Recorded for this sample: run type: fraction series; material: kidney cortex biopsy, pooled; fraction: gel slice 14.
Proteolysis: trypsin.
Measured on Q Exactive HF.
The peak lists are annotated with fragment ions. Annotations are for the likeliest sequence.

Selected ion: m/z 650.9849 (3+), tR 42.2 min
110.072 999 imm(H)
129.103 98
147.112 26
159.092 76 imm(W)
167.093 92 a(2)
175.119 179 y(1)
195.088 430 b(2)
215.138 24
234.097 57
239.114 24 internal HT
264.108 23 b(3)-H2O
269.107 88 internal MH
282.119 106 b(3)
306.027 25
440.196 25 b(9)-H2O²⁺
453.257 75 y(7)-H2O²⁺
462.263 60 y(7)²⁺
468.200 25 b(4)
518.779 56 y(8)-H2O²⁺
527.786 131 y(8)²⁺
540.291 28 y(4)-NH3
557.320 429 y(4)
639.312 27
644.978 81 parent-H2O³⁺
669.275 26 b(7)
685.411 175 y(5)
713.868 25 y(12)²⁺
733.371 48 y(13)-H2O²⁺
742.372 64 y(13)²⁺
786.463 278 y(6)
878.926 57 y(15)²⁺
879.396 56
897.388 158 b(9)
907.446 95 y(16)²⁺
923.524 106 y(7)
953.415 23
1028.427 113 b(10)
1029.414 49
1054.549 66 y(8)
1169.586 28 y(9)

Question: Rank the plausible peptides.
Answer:
#1 HGSWGSGLDMHTKPWVR 99%

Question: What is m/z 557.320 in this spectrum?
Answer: m/z 557.320 represents y(4), namely the last 4 residues (PWVR), charge 1+.

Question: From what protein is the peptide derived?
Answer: Betaine--homocysteine S-methyltransferase 1 (BHMT, Q93088), residues 328 to 344.